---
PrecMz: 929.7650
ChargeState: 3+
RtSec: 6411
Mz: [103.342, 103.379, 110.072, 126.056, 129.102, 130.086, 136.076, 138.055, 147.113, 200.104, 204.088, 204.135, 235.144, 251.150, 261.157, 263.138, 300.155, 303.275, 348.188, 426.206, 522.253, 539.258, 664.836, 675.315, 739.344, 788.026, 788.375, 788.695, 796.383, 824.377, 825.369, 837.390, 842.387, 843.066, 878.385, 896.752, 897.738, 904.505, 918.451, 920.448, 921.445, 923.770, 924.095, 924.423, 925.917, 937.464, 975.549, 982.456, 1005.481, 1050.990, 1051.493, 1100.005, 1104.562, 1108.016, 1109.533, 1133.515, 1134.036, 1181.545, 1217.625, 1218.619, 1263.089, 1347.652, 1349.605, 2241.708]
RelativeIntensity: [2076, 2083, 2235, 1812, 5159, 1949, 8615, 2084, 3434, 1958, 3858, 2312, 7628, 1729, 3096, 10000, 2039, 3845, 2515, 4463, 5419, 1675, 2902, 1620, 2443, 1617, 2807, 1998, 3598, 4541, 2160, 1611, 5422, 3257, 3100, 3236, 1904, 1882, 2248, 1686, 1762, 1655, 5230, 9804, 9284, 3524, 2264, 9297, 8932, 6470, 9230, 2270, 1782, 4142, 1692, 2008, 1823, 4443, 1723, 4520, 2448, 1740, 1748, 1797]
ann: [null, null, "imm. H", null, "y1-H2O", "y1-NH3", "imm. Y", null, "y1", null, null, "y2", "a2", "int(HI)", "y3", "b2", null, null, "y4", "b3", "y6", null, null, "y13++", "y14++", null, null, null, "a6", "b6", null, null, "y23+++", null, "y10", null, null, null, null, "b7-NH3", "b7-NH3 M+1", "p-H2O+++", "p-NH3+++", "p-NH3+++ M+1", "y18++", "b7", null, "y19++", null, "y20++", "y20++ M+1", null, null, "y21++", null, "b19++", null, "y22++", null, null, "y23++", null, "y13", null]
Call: VYYFNHITNASQWERPSGN(deam)SSSGGK (prob. 95%)
Mods: deamidation on N19; Chemical formula: C122H175N35O41; Monoisotopic mass: 2786.2685 Da; Intensity explained: 67%; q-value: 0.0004; Protein match: Peptidyl-prolyl cis-trans isomerase NIMA-interacting 1 (PIN1, Q13526); Protein positions: 22-46; Precursor neutral mass: 2786.273 Da

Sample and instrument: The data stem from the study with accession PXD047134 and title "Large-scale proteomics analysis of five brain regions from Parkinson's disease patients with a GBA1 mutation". Sampled organism(s): Homo sapiens. The sample: material: brain tissue; clinical group: idiopathic Parkinson's disease. For digestion, trypsin was used. Fragment spectra were generated by HCD and measured on Q Exactive HF.